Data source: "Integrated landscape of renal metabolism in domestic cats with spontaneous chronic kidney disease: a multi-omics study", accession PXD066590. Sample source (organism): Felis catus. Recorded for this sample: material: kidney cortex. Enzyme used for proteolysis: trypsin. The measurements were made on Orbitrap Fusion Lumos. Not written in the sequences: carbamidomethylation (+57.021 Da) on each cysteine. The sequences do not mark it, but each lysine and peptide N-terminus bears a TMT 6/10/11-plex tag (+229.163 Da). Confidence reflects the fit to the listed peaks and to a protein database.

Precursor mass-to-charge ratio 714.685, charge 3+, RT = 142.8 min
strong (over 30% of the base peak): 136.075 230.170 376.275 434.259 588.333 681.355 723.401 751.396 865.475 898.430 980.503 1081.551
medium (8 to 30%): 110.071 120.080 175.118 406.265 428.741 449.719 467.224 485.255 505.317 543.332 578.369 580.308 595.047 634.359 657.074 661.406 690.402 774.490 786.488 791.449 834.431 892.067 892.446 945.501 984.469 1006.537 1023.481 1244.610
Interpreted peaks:
y1	175.118
y3	467.224
y4	580.308
y5	681.355
y7	865.475
y8	980.503
y9	1081.551
y10	1244.610
b2	434.259
b4	588.333
b5	751.396
b6	898.430
b6-CH4SO	834.431
a2	406.265
a5	723.401
immonium F	120.080
immonium Y	136.075
tag ion	230.170
Rank 1: GFPGYM(+15.99)YTDLATIYER, firm, 99%
Calculated monoisotopic mass: 2141.0342 Da
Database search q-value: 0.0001
Apparently also in the isolation window: IAEFTTNLMEEEEK (3+), giving y1 376.275, y2 505.317, b3 543.332, y3 634.359, b4 690.402, b5 791.449, y5 892.446, b7 1006.537, y6 1023.481